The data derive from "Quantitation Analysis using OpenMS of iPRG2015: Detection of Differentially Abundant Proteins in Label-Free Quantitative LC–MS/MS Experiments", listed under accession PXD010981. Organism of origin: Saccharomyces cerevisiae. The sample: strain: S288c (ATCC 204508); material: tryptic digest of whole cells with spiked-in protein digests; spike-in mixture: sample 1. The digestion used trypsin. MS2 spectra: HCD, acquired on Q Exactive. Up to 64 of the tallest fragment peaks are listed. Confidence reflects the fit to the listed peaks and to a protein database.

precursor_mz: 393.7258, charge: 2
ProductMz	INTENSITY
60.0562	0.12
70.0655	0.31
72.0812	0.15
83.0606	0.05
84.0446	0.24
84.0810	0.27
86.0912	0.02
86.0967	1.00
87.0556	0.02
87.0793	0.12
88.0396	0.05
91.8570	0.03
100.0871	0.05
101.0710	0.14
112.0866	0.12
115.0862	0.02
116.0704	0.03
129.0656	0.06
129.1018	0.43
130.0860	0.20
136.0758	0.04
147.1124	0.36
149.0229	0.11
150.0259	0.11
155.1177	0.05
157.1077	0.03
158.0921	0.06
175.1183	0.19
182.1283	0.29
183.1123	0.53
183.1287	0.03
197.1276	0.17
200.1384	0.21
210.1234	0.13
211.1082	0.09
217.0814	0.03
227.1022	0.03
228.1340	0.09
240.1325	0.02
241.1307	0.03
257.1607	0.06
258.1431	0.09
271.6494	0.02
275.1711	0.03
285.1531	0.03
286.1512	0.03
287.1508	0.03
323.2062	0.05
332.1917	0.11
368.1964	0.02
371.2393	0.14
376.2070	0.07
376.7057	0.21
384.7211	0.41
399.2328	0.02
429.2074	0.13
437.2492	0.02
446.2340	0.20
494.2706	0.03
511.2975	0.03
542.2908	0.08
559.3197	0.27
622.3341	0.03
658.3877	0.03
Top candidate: QVLNGQK
Probability: 0.99
Formula: C33H59N11O11
Monoisotopic mass: 785.4396 Da
Error: -3.2 ppm
Intensity explained: 60%
Source protein: Large ribosomal subunit protein uL13B (RPL16B, P26785)
Protein positions: 25-31
Organism: Saccharomyces cerevisiae
Order not fixed by the main ion series: none
Fragment matches:
imm(V) 72.08
imm(Q-NH3) 84.04
imm(K-NH3) 84.08
imm(L/I) 86.10
imm(N) 87.06
a1 101.07
y1-H2O 129.10
y1-NH3 130.09
y1 147.11
a2 200.14
b2-H2O 210.12
b2-NH3 211.11
b2 228.13
y2-H2O 257.16
y2-NH3 258.14
y5-NH3^2 271.65
y2 275.17
internal-LNG 285.15
b3-H2O 323.21
y3 332.19
precursor-H2O^2 384.72
y4-NH3 429.21
b4-H2O 437.25
y4 446.23
b5-H2O 494.27
y5-NH3 542.29
y5 559.32
b6-H2O 622.33
y6 658.39